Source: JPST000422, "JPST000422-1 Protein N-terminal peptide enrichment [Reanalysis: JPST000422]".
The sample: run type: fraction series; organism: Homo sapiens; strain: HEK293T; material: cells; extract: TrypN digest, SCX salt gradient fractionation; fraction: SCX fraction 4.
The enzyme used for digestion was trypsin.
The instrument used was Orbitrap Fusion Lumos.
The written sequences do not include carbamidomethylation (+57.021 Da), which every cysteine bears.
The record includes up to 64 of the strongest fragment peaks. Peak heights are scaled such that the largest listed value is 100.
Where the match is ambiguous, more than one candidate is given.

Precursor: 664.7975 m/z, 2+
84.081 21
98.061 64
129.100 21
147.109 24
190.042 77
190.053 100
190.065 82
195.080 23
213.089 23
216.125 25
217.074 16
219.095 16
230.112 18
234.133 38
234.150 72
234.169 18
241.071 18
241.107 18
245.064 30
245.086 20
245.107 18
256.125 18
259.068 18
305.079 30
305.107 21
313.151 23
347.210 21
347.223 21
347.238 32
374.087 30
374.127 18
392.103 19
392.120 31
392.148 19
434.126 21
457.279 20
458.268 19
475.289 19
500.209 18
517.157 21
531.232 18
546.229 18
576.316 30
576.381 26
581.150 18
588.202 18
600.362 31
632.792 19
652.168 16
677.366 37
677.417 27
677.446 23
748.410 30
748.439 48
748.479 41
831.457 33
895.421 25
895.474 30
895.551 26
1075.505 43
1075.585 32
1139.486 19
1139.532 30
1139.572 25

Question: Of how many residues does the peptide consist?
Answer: 11 residues.

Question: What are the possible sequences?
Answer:
#1 (+42.01)-M(+15.99)DEM(+15.99)ATTQISK (prob. 99%)

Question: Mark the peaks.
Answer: Imm-K-NH3 (84.081) | y1-H2O (129.100) | y1 (147.109) | b1 (190.053) | y2 (234.150) | b2 (305.079) | y3 (347.223) | b3 (434.126) | y4-H2O (457.279) | y4-NH3 (458.268) | y4 (475.289) | b4-CH4SO (517.157) | y5 (576.316) | b4 (581.150) | b5-CH4SO (588.202) | prec-CH4SO^2 (632.792) | y6 (677.366) | y7 (748.410) | y8-CH4SO (831.457) | y8 (895.474) | y10 (1139.532)